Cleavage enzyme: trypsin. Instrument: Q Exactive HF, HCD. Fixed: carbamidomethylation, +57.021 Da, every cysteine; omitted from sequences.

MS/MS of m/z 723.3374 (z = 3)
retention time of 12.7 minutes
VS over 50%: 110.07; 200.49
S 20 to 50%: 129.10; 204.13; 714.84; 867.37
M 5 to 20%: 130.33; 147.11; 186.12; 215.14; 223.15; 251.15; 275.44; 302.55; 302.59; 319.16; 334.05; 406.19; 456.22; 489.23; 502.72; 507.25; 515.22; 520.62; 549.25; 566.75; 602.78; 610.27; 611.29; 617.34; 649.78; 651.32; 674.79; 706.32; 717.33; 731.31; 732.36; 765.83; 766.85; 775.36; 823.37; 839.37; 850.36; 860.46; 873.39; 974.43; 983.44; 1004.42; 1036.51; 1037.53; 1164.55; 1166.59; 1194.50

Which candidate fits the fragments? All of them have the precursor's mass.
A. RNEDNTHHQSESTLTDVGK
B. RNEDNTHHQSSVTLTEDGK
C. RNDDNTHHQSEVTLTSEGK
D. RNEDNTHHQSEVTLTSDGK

RNEDNTHHQSEVTLTSDGK, labeled D.

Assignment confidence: 0.99
Annotation: imm H (110.07), b_7 (867.37), y_2 (204.13), y_1-H2O (129.10), b_9^2+ (566.75), b_13-H2O^2+ (765.83), y_12^2+ (651.32), y_10 (1036.51), int TL (215.14), y_1 (147.11), y_5 (507.25), b_4 (515.22), b_8^2+ (502.72), b_11^2+ (674.79), b_17-NH3^2+ (974.43), a_7 (839.37), y_3 (319.16), y_4 (406.19), parent-H2O^3+ (717.33), y_5-H2O (489.23), b_15-NH3^2+ (873.39), b_8 (1004.42), b_10^2+ (610.27), y_2-H2O (186.12)